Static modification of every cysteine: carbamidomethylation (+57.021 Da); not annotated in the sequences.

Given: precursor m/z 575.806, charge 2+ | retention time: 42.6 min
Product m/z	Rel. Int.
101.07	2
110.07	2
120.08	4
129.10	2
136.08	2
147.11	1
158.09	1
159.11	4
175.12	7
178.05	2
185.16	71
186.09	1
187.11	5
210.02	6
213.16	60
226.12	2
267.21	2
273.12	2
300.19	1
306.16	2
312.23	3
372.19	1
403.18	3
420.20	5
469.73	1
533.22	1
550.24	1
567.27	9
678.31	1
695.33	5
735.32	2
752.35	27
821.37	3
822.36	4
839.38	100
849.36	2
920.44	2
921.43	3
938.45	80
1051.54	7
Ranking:
1) VLVSGQFNMR, 99%
Mods: none | Explained intensity: 95% | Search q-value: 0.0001 | Precursor neutral mass: 1149.597 Da | Stretches of unproven order: none
Peak identities:
101.07: imm. Q
120.08: imm. F
158.09: y1-NH3
159.11: int(VS-CO)
175.12: y1
185.16: a2
186.09: int(GQ)
187.11: int(VS)
213.16: b2
273.12: int(SGQ)
300.19: int(LVS)
306.16: y2
312.23: b3
372.19: int(VSGQ)
403.18: y3-NH3
420.20: y3
469.73: y8²⁺
550.24: y4-NH3
567.27: y4
695.33: y5
735.32: y6-NH3
752.35: y6
821.37: y7-H2O
822.36: y7-NH3
839.38: y7
920.44: y8-H2O
921.43: y8-NH3
938.45: y8
1051.54: y9

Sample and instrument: The protease used was trypsin. The peptide ions were fragmented by HCD; the mass spectrometer was Q Exactive.